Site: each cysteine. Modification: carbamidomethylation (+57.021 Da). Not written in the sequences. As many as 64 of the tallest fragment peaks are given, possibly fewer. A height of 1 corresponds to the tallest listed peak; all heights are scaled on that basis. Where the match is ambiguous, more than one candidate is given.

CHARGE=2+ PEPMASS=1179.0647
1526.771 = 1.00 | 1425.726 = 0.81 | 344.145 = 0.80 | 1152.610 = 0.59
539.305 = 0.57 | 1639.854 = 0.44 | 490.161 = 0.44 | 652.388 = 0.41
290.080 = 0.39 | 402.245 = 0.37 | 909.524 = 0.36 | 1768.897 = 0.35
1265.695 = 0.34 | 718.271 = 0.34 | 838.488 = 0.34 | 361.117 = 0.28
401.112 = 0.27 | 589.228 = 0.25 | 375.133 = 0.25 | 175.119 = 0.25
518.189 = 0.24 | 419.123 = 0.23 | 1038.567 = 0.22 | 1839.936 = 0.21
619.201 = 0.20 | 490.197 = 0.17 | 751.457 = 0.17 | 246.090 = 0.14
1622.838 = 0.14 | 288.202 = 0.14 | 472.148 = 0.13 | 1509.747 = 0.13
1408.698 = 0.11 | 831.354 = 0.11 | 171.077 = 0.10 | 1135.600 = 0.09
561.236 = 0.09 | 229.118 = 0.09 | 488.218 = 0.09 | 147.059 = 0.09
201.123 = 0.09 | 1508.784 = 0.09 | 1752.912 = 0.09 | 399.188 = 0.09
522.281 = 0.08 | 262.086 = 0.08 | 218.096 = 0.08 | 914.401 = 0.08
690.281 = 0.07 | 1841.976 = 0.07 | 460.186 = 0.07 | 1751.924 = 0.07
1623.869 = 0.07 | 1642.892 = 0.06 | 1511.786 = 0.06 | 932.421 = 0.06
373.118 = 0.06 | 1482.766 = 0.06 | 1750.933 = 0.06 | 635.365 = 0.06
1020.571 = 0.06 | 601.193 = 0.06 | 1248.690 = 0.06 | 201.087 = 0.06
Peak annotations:
y1 +R 175.119
y2 +L 288.202
y3 +N 402.245
y4 +H 539.305
y5 +L 652.388
y6 +V 751.457
y7 +S 838.488
y8 +A 909.524
y9 +E 1038.567
y10 +N 1152.610
y11 +L 1265.695
y12 +C 1425.726
y13 +T 1526.771
y14 +L 1639.854
y15 +E 1768.897
y16 +A 1839.936
b4 518.189
b5 +A 589.228
b6 +E 718.271
b7 +L 831.354
y4-NH3 522.281
y5-NH3 635.365
y12-NH3 1408.698
y13-NH3 1509.747
y14-NH3 1622.838
a4 490.197
a5 561.236
int(AE) 201.087
int(TC) 262.086
Leading candidate: (carb)-VEDMAELTCLNEASVLHNLR
Confidence: 99%
Mods: carbamylation on the N-terminus
Formula: C97H161N29O35S2
Intensity explained: 63%
Bonds covered: 16 of 19
Species: Homo sapiens
Order not fixed by the main ion series: V1-M4

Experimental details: The origin of the sample is Homo sapiens. Recorded for this sample: clinical group: histologically normal; time: adult; material: urinary bladder; extract: SDS-PAGE gel protein fractionation; method: gel fractionation, LTQ Orbitrap Elite; fraction: 04. The proteins were cleaved with trypsin. The data were collected using HCD fragmentation.